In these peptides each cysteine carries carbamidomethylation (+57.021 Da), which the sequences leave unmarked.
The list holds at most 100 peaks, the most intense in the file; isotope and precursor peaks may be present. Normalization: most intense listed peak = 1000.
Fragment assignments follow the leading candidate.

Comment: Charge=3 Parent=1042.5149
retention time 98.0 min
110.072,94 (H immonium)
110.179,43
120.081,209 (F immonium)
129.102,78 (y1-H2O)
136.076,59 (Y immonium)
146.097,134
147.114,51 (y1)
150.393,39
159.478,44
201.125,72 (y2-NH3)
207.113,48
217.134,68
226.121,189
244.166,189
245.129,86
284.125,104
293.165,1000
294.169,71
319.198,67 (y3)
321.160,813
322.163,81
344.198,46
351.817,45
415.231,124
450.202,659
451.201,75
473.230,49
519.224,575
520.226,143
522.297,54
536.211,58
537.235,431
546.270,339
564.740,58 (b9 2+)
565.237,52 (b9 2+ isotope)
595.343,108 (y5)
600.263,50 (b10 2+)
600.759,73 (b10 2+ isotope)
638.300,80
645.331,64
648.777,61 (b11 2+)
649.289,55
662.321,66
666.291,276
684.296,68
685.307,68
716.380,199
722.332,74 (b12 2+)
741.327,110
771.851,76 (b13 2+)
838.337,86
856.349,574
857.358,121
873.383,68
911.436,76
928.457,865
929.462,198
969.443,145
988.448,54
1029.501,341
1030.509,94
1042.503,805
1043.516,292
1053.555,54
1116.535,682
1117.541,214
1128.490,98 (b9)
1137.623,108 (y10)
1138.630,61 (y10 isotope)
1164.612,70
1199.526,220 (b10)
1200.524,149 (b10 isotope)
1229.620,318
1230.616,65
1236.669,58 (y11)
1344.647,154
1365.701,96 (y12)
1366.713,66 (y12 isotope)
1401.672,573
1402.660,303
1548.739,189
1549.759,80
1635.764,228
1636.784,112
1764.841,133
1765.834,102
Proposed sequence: HGHVCFQFDAPFVFAEVNSDLIYITAK
ID confidence: 90%
Calculated mass: 3124.5117 Da | Precursor mass error: +3.6 ppm | Matched intensity: 13% | Bond coverage: 11 of 26 | Species: Homo sapiens | Measured neutral mass: 3124.523 Da | Order taken from the database: H1-D9, F14-A15, N18-I22, Y23-I24, T25-A26

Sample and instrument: The biological material was derived from Homo sapiens. Recorded for this sample: material: hemodialysis membrane eluate; clinical group: end stage renal disease; treatment: hemodialysis; extract: chaotropic buffer elution; time: day 5; method: Orbitrap Exploris 480 with FAIMS. The enzyme used for digestion was trypsin. The spectra were recorded with HCD fragmentation.